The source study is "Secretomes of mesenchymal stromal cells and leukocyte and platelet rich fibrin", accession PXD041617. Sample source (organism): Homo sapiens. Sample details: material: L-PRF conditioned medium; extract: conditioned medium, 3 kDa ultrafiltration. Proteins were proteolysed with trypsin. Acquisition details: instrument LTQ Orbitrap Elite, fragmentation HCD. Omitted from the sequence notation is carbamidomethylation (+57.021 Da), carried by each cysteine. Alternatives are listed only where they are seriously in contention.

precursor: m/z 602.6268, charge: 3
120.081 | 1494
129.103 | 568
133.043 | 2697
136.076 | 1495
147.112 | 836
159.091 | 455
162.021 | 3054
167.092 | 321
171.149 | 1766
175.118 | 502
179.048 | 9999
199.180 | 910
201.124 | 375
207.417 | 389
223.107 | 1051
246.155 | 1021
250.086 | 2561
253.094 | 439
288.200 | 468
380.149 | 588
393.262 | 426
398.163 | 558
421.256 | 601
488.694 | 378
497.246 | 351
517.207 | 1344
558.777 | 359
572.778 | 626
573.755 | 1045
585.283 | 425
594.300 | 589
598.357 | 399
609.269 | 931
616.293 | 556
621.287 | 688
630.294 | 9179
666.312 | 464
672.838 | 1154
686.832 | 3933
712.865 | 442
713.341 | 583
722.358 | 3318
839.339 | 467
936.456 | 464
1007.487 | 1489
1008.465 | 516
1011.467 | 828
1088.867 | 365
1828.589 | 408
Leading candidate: LLGHWEEAAHDLALAC
Probability correct: 99%
Also possible: -
Elemental formula: C80H120N22O24S; Monoisotopic mass: 1804.8567 Da; Bond coverage: 9 of 15; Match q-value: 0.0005; Peptide ends: one end was not made by the enzyme; Order taken from the database: L1-H4, W5-A8
Fragment assignments: 133.043 (Imm-C(cam)), 159.091 (Imm-W), 179.048 (y1), 199.180 (a2), 250.086 (y2), 253.094 (internal HD), 393.262 (a4), 421.256 (b4), 572.778 (b10^2), 621.287 (b11-18^2), 630.294 (b11^2), 686.832 (b12^2), 713.341 (b13-18^2), 722.358 (b13^2), 936.456 (b8), 1007.487 (b9)